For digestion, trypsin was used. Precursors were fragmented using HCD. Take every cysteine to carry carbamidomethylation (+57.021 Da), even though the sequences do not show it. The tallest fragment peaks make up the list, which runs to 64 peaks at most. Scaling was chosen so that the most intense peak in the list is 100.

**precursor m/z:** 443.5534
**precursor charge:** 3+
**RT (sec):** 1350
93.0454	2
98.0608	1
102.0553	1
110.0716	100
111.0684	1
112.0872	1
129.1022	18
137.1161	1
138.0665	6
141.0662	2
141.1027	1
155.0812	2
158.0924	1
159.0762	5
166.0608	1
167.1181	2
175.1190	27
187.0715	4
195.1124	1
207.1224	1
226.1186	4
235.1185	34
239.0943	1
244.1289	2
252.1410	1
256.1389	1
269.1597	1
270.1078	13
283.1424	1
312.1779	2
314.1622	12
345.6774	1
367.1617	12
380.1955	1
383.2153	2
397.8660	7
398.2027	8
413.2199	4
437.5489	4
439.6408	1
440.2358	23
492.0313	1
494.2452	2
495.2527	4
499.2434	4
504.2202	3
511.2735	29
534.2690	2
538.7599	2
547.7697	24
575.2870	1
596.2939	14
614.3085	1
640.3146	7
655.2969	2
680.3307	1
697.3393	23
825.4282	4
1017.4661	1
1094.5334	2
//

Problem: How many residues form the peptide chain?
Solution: It has 13 residues.

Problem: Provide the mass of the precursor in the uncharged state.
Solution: 1327.638 Da [(m/z − 1.00728) × 3].

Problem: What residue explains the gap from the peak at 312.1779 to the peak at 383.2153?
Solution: The separation is 71.0374, consistent with alanine (A) at residue mass 71.0371.

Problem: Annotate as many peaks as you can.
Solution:
175.1190  y(1)
312.1779  y(2)
383.2153  y(3)
440.2358  y(4)
511.2735  y(5)
256.1389  y(5)++
640.3146  y(6)
697.3393  y(7)
825.4282  y(8)
413.2199  y(8)++
499.2434  y(10)++
1094.5334  y(11)
547.7697  y(11)++
596.2939  y(12)++
397.8660  y(12)+++
235.1185  b(2)
504.2202  b(5)
1017.4661  b(11)
158.0924  y(1)-NH3
494.2452  y(5)-NH3
538.7599  y(11)-H2O++
314.1622  b(3)-H2O
614.3085  b(6)-H2O
207.1224  a(2)
437.5489  precursor-H2O+++
155.0812  int(PG)
159.0762  int(GE-CO)
167.1181  int(PP-CO)
187.0715  int(GE)
195.1124  int(PP)
244.1289  int(DK)
270.1078  int(PGD)
367.1617  int(PPGD)
398.2027  int(PGDK)
495.2527  int(PPGDK)
102.0553  Imm-E
110.0716  Imm-H
112.0872  Imm-R-NH3

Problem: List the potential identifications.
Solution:
1. HPPGDKGEAGAHR (0.99)